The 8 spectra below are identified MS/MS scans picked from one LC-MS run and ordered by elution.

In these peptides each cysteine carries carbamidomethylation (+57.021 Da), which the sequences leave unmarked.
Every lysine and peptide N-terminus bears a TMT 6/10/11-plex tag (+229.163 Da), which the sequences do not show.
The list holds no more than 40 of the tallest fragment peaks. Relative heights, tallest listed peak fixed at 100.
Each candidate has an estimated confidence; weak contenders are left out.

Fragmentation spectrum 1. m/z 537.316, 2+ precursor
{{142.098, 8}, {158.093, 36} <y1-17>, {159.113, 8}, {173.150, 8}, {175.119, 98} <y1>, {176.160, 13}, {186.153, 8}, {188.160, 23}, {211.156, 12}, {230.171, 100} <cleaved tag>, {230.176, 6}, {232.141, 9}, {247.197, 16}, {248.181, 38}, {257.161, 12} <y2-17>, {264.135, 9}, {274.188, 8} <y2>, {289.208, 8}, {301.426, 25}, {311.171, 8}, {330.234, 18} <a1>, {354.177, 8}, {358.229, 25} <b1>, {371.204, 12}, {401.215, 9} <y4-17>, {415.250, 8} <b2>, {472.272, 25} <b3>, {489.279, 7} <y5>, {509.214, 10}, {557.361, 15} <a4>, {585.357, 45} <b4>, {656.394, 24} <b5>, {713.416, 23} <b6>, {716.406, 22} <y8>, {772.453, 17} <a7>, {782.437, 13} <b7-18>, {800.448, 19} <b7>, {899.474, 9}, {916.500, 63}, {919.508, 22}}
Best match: QGGLAGSVR
How sure: confident, 99%
Explained intensity: 62%

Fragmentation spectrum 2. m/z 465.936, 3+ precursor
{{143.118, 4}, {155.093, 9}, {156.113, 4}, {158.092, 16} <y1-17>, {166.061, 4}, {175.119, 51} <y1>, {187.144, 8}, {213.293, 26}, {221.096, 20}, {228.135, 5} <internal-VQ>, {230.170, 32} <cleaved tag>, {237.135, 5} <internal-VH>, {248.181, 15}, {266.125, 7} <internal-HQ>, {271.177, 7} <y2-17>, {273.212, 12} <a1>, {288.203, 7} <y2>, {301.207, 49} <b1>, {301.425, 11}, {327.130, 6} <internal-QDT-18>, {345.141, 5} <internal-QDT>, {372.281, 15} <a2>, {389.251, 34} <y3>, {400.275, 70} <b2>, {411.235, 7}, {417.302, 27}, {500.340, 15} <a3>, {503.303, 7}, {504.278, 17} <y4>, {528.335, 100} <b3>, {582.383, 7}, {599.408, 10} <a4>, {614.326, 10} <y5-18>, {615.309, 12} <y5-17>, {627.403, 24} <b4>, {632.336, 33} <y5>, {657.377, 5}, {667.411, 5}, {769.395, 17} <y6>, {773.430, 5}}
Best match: AVQVHQDTLR
How sure: confident, 99%
Explained intensity: 77%

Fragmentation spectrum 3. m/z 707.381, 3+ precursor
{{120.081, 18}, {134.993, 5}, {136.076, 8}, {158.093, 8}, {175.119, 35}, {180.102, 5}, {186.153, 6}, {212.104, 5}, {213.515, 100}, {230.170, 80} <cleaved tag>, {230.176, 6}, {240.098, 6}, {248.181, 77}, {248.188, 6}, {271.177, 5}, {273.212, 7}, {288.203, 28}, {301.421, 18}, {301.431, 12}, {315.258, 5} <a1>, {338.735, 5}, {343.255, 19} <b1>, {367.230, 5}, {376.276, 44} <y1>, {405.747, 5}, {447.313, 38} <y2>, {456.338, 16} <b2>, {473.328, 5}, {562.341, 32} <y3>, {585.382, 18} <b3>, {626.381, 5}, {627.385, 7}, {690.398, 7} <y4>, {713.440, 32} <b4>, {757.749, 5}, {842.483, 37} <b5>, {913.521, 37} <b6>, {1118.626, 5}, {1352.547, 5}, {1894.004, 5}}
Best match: LLEQEALM(+15.99)EQQDAK
How sure: confident, 99%
Explained intensity: 47%

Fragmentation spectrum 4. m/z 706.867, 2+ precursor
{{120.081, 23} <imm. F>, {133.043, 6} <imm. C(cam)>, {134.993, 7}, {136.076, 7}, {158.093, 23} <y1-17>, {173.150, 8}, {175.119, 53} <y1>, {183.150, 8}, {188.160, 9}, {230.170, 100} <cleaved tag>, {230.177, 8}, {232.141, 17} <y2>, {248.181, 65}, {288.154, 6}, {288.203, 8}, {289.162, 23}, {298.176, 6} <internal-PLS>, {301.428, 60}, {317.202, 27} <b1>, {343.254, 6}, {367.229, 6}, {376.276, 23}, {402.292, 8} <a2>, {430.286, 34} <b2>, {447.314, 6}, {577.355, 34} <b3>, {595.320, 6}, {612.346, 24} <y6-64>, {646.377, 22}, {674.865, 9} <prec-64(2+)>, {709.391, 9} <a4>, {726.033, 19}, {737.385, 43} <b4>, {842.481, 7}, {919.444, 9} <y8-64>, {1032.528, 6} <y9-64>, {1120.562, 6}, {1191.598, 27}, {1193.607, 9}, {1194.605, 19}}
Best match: SLFCPLSM(+15.99)GR
How sure: confident, 99%
Explained intensity: 54%

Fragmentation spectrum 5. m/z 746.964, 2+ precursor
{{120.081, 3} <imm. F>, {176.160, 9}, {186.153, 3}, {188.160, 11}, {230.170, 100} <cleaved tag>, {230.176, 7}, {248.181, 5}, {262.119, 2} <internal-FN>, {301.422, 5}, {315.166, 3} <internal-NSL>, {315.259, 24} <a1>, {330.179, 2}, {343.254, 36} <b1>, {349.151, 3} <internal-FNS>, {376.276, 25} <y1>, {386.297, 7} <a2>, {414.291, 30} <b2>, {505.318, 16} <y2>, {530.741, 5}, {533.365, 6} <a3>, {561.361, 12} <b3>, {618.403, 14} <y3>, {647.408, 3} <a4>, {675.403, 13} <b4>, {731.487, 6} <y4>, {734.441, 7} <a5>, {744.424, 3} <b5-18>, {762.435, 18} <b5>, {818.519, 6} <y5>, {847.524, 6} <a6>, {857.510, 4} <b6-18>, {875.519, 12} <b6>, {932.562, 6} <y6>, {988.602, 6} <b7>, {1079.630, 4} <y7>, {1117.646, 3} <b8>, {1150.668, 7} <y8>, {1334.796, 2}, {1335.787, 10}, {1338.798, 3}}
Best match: LAFNSLLEK
How sure: confident, 99%
Explained intensity: 86%

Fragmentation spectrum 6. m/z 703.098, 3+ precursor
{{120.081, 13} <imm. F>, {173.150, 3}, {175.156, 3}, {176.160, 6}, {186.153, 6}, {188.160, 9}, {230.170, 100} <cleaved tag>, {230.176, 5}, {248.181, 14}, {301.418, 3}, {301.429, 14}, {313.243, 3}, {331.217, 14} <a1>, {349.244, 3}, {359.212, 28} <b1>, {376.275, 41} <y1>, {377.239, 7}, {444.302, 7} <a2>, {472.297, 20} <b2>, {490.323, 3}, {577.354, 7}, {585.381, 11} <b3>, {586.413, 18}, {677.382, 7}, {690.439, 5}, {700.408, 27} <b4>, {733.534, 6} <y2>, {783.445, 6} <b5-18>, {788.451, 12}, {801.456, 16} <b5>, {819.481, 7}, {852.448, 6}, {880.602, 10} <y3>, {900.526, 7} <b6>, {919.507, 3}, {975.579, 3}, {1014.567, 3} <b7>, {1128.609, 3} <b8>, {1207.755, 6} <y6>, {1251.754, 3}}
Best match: ELLDTVNNVFKK
How sure: confident, 99%
Explained intensity: 68%

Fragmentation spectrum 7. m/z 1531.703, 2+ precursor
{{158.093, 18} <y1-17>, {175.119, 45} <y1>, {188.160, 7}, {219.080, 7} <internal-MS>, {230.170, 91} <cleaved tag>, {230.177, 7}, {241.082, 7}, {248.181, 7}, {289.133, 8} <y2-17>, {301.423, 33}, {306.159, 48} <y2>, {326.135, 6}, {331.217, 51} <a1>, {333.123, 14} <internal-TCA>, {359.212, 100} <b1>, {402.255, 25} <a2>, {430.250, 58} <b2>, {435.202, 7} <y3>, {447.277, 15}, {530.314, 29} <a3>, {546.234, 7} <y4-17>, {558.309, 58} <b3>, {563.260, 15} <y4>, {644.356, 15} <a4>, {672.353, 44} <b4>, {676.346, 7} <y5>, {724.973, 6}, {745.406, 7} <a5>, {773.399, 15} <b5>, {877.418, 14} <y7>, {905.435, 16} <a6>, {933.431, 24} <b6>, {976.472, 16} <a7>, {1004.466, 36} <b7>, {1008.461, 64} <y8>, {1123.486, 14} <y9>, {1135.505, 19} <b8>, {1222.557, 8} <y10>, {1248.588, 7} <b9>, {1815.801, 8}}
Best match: EAQNTCAMLTTFNEVDMSNIQEMR
How sure: confident, 99%
Explained intensity: 90%

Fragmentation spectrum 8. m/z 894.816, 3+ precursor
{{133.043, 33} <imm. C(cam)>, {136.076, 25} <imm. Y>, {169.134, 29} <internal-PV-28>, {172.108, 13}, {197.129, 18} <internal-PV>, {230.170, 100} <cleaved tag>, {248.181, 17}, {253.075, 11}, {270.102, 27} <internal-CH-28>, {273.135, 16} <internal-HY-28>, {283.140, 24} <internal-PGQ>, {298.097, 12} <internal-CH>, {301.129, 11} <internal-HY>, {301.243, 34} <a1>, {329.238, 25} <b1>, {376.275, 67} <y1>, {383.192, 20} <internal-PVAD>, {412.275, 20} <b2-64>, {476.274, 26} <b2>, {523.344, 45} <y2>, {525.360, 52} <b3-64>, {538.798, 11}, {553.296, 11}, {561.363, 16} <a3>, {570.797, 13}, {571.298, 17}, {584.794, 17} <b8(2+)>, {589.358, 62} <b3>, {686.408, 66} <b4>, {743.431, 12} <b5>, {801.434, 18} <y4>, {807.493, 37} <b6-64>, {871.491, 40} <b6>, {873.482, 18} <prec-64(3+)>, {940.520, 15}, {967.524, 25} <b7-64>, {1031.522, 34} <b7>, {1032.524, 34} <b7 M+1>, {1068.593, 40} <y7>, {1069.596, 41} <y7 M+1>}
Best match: VM(+15.99)LPGQCHYLGLPVADYFK
How sure: confident, 99%
Explained intensity: 91%

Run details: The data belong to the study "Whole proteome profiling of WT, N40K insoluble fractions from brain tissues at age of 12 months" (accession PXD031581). The biological source of the sample is Mus musculus. Conditions of this sample: run type: fraction series; material: hippocampus; time: 12 months of age; extract: RIPA-insoluble fraction (8 M urea, 2% SDS); tmt mix: wild type and N40K transgenic; fraction: 36. Proteolysis was carried out with trypsin. Instrument: Q Exactive HF (fragmentation by HCD).